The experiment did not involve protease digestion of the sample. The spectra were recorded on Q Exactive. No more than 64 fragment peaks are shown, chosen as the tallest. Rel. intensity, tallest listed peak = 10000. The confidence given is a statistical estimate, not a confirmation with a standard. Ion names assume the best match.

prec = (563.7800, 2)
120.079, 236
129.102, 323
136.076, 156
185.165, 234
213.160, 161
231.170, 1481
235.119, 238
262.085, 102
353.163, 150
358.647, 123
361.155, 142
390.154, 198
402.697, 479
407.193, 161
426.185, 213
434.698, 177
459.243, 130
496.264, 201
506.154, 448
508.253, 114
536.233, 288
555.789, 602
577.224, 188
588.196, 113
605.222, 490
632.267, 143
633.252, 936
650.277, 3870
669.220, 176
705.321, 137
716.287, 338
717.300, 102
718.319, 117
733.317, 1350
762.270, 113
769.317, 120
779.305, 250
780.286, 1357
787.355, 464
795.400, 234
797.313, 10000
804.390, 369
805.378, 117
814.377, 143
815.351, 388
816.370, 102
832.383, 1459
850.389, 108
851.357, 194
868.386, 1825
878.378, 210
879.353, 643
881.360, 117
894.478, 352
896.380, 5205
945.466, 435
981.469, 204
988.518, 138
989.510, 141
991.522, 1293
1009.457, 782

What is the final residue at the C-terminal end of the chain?
Valine, V.

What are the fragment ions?
136.076: immonium Y | 213.160: y2-H2O | 231.170: y2 | 262.085: int. NM(ox) | 361.155: int. NM(ox)V | 390.154: b6-H2O 2+ | 407.193: b3 | 506.154: int. DENM(ox) | 536.233: b4 | 632.267: b5-H2O | 633.252: b5-NH3 | 650.277: b5 | 733.317: b6-CH4SO | 769.317: a6 | 779.305: b6-H2O | 780.286: b6-NH3 | 797.313: b6 | 832.383: b7-CH4SO | 868.386: a7 | 878.378: b7-H2O | 879.353: b7-NH3 | 896.380: b7 | 945.466: b8-CH4SO | 981.469: a8 | 1009.457: b8

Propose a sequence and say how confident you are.
KYDENM(ox)VLV, firm, 99%